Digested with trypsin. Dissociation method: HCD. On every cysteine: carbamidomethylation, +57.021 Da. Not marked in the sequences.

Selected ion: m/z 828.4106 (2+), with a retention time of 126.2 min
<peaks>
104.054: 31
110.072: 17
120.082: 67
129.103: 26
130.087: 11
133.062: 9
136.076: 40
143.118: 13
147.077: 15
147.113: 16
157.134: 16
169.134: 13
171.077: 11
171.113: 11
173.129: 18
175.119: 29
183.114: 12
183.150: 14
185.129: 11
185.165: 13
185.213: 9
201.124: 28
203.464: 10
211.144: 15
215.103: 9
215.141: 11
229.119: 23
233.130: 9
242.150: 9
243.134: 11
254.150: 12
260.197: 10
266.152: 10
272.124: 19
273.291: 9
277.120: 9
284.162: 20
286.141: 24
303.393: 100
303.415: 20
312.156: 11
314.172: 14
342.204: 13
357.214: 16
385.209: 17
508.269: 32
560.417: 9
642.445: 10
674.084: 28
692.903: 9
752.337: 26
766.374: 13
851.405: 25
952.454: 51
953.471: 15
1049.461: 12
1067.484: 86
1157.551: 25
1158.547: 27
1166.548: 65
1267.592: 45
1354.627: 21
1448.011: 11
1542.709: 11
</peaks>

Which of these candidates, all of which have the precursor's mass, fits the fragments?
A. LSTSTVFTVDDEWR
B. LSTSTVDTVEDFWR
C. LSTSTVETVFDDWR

B, which is LSTSTVDTVEDFWR. Totals of matched b and y ions: 7 for A, 11 for B and 7 for C.

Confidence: 0.90
Annotation: 120.082 = imm F | 173.129 = a2 | 175.119 = y1 | 183.114 = b2-H2O | 201.124 = b2 | 215.103 = VD internal | 229.119 = VE internal | 284.162 = b3-H2O | 508.269 = y3 | 752.337 = y5 | 851.405 = y6 | 952.454 = y7 | 1049.461 = y8-H2O | 1067.484 = y8 | 1166.548 = y9 | 1267.592 = y10 | 1354.627 = y11 | 1542.709 = y13